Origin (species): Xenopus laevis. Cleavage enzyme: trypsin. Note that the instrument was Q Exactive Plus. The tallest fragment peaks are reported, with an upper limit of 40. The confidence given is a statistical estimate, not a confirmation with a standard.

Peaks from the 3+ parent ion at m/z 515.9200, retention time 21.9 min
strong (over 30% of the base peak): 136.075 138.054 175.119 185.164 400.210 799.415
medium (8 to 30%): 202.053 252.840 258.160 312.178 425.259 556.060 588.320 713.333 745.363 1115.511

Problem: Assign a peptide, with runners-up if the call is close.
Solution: {"VLAM[+15.9949]SNDPNYLHR": 0.99}

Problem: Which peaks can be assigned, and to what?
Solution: 136.075 -> imm. Y | 175.119 -> y1+ | 185.164 -> a2+ | 312.178 -> y2+ | 400.210 -> y6++ | 425.259 -> y3+ | 588.320 -> y4+ | 799.415 -> y6+ | 1115.511 -> y9+

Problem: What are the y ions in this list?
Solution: y1, y2, y3, y4, y6 and y9.